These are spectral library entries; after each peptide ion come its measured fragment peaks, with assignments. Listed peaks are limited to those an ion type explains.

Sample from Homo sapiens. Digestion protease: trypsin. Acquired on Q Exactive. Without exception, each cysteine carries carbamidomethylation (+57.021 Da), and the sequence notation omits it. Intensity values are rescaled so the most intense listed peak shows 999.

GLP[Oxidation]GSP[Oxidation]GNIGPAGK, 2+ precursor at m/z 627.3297
127.086: 62 int GP-CO;
129.102: 93 y1-H2O;
143.082: 354 int P[Oxidation]G-CO;
143.118: 521 a2;
147.112: 72 y1;
155.081: 73 int GP;
171.076: 999 int P[Oxidation]G;
171.113: 45 b2;
204.134: 290 y2;
226.117: 63 int GPA;
240.098: 93 int P[Oxidation]GS-H2O;
258.108: 639 int P[Oxidation]GS;
285.119: 92 int P[Oxidation]GN;
372.223: 257 y4;
398.203: 55 int P[Oxidation]GNI;
413.724: 195 y9^2;
429.245: 544 y5;
448.237: 44 y10-H2O^2;
542.276: 80 y12^2;
542.328: 97 y6;
656.370: 95 y7;
713.393: 198 y8;
826.440: 794 y9;
913.473: 110 y10;
970.490: 106 y11;
1083.540: 69 y12
Certainty: fairly confident, 90%